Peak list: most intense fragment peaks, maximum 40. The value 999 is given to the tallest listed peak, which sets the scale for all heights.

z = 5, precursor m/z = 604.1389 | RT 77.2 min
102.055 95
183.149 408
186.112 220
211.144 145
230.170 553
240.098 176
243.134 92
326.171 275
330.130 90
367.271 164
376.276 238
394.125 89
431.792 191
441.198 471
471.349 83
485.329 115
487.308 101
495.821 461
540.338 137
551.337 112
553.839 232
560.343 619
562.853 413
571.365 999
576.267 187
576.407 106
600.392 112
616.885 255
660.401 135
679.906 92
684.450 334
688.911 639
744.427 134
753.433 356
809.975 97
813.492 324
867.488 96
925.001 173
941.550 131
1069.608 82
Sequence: (tmt)-IK(succ)LEQQVDDLEGSLEQEK(tmt)K(tmt)
Conf.: very likely
Modified residues: a TMT 6/10/11-plex tag on the N-terminus, succinylation on K2, a TMT 6/10/11-plex tag on K18 and a TMT 6/10/11-plex tag on K19; Chemical formula: C123[13C]12H225N28[15N]3O45; Precursor mass error: -0.1 ppm; Bonds covered: 17 of 18; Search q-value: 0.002; Observed mass: 3015.658 Da
Peak identities: 571.365: b2; 688.911: y8^2; 560.343: y5^2; 230.170: intact tag; 495.821: y4^2; 753.433: y9^2; 684.450: b3; 813.492: b4; 616.885: y6^2; 376.276: y1; 431.792: y3^2; 925.001: y12^2; 367.271: y2^2; 660.401: y7^2; 744.427: y9-18^2; 941.550: b5; 551.337: y5-18^2; 487.308: y4-17^2; 809.975: y10^2; 867.488: y11^2; 102.055: E immonium; 243.134: internal LE; 679.906: y8-18^2; 330.130: internal VDD; 1069.608: b6

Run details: organism=Mus musculus. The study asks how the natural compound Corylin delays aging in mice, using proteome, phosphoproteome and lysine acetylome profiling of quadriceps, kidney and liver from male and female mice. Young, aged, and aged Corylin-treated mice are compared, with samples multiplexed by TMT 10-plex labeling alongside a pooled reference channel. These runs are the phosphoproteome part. The proteins had been digested by trypsin. Mass spectrometer used: Orbitrap Fusion Lumos.